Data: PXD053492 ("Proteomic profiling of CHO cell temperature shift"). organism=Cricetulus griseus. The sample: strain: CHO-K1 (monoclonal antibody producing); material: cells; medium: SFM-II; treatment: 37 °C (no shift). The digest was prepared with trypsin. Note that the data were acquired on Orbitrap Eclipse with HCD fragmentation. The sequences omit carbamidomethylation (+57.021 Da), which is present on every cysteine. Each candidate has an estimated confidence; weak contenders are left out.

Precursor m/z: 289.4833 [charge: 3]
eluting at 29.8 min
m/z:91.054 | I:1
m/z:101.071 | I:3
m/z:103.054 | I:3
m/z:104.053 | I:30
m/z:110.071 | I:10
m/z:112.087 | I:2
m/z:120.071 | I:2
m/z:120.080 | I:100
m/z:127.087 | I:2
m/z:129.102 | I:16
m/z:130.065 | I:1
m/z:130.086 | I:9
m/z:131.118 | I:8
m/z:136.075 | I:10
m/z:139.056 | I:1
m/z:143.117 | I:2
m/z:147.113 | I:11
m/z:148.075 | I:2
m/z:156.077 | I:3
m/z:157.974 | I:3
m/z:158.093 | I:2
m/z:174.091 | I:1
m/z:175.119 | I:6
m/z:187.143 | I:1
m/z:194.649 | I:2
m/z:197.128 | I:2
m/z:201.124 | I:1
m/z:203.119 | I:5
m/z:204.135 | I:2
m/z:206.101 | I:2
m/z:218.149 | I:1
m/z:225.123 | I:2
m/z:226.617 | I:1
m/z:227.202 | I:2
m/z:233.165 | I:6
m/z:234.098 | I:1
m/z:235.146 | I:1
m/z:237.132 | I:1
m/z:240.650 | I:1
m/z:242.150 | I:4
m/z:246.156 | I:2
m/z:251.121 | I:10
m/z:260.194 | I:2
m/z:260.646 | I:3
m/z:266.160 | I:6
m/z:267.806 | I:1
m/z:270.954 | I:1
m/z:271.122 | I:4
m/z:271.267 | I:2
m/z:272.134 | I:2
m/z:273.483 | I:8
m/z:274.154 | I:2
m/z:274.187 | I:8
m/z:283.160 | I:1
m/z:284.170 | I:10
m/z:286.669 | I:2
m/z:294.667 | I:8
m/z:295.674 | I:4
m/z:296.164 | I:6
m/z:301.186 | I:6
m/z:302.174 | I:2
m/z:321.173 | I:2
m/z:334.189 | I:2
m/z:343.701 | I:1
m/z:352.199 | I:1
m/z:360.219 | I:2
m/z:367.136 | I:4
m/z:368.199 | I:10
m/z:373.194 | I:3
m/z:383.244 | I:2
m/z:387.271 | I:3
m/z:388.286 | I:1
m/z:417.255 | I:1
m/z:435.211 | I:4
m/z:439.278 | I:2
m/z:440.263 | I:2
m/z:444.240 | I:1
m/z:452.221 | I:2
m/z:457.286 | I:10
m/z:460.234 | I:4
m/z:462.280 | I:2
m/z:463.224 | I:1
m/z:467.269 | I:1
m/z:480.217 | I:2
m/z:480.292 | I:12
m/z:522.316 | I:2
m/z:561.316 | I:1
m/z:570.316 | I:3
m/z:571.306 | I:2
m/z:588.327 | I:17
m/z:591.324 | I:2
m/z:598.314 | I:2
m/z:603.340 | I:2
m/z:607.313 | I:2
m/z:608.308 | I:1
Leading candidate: MFMRPGK
ID confidence: confident
Molecular formula: C38H63N11O8S2; Calculated mass: 865.4303 Da; Mass error: -2.5 ppm; Bond coverage: 6 of 6; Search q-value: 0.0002; Measured neutral mass: 865.428 Da; Stretches of unproven order: none
Annotated peaks: 104.053 (imm(M)), 112.087 (imm(R-NH3)), 120.080 (imm(F)), 129.102 (y1-H2O), 130.086 (y1-NH3), 147.113 (y1), 204.135 (y2), 251.121 (a2), 294.667 (y5^2), 301.186 (y3), 368.199 (y6^2), 439.278 (y4-H2O), 440.263 (y4-NH3), 457.286 (y4), 571.306 (y5-NH3), 588.327 (y5)